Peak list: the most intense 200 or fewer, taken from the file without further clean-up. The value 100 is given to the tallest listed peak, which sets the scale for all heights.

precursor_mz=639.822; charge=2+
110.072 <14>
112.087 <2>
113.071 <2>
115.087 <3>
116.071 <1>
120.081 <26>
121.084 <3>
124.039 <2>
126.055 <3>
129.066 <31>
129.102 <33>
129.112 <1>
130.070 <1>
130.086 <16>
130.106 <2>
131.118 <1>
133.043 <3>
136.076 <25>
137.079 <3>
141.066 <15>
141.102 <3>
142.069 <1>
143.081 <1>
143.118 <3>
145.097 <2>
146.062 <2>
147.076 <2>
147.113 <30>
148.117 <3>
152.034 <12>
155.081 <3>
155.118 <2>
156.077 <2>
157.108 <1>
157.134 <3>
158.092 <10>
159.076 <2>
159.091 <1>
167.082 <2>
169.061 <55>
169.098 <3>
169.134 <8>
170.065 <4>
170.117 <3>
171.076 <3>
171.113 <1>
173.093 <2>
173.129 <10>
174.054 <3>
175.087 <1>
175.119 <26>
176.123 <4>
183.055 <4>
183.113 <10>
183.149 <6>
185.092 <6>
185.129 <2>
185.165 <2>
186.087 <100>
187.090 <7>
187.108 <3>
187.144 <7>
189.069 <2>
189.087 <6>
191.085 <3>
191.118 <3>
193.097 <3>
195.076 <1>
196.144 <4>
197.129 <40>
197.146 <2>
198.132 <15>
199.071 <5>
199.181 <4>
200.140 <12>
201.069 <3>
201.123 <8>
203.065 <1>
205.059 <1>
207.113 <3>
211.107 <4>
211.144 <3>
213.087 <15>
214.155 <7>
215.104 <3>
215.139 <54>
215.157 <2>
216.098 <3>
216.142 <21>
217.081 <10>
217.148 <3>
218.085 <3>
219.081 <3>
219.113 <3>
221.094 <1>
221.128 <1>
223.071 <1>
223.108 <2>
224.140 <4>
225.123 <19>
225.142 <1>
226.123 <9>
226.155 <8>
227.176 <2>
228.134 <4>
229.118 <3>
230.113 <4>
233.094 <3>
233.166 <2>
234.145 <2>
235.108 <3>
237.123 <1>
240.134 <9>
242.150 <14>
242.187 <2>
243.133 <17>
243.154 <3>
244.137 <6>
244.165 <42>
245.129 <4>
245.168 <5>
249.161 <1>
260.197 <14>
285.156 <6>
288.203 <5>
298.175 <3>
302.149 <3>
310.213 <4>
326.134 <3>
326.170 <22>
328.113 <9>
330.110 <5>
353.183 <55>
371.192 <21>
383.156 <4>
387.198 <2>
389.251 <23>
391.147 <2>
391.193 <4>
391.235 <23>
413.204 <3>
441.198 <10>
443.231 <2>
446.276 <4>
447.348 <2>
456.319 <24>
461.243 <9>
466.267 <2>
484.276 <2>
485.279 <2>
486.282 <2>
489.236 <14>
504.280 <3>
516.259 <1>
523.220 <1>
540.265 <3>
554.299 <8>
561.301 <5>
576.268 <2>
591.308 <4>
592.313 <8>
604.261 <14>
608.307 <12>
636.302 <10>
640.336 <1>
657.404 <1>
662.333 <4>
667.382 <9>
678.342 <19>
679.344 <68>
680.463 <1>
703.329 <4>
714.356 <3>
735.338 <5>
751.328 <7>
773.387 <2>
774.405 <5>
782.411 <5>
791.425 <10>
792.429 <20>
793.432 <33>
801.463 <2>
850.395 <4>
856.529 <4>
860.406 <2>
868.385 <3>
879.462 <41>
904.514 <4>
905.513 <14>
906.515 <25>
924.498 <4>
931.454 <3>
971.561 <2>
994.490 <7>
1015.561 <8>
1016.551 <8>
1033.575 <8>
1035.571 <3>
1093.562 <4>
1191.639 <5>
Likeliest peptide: GQVDPDLYFPK
Posterior probability: 99%
Mods: none | Molecular formula: C60H87N13O18 | Calculated mass: 1277.6292 Da | Matched intensity: 32% | Backbone bonds with an ion: 9 of 10 | Neutral mass: 1277.629 Da | Order not fixed by the main ion series: G1-Q2
Fragment ions:
immonium F: 120.081
immonium F isotope: 121.084
y1-H2O: 129.102
y1-NH3: 130.086
immonium Y: 136.076
immonium Y isotope: 137.079
y1: 147.113
y1 isotope: 148.117
a2: 158.092
b2-NH3: 169.061
b2-NH3 isotope: 170.065
b2: 186.087
b2 isotope: 187.090
y2-H2O: 226.155
y2: 244.165
y2 isotope: 245.168
b3: 285.156
internal-PDL: 326.170
internal-DPD: 328.113
b4-NH3: 383.156
y3: 391.235
internal-DPDL: 441.198
y8-NH3(2+): 489.236
y4: 554.299
internal-PDLYF: 636.302
y5: 667.382
y6: 782.411
y7: 879.462
y8: 994.490
y9: 1093.562

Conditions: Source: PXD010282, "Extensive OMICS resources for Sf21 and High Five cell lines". Species listed for the study: Spodoptera frugiperda and Trichoplusia ni. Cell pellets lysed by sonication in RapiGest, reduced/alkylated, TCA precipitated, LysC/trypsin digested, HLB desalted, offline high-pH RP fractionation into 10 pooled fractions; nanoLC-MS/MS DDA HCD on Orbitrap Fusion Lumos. The proteins underwent trypsin digestion. Fragments with a clear isotope pattern were recalculated as singly charged ions.